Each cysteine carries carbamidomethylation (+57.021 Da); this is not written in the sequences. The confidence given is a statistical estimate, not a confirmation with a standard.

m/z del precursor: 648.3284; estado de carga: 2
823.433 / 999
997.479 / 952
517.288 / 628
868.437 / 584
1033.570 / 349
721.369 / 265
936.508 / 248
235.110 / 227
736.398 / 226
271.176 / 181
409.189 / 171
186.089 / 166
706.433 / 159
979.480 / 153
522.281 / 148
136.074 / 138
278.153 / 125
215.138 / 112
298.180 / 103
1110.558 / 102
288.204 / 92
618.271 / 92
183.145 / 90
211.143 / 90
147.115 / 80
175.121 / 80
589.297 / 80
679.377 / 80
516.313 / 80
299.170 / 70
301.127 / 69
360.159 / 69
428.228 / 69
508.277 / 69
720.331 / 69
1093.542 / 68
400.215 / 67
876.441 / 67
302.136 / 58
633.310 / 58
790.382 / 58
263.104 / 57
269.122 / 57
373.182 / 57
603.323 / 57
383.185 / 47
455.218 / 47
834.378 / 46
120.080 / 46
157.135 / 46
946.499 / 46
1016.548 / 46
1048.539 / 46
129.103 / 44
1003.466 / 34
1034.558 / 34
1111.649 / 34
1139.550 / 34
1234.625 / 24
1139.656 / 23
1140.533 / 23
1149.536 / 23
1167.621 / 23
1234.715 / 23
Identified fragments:
147.115 y1 +K
278.153 y2 +M
409.189 y3 +M
522.281 y4 +L
721.369 y6 +AQ
868.437 y7 +F
997.479 y8 +E
1110.558 y9 +I
186.089 b3 +GGA
299.170 b4 +I
1149.536 b11
129.103 y1-H2O
633.310 y5-NH3
979.480 y8-H2O
1093.542 y9-NH3
271.176 a4
120.080 imm. F
Likeliest peptide: GGAIEFAQLMMK, almost certain
Mods: none | Elemental formula: C57H94N14O16S2 | Neutral mass: 1294.642 Da

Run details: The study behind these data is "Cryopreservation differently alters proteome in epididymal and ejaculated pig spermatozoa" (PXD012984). Species: Sus scrofa domesticus. Sperm pellets extracted in urea/thiourea/CHAPS buffer, cleaned by 1D SDS-PAGE, in-gel trypsin digestion; nanoLC C18 180 min gradient on TripleTOF 5600, data-dependent acquisition for the spectral library and SWATH for quantification. Digest: trypsin. Source instrument: TripleTOF 5600.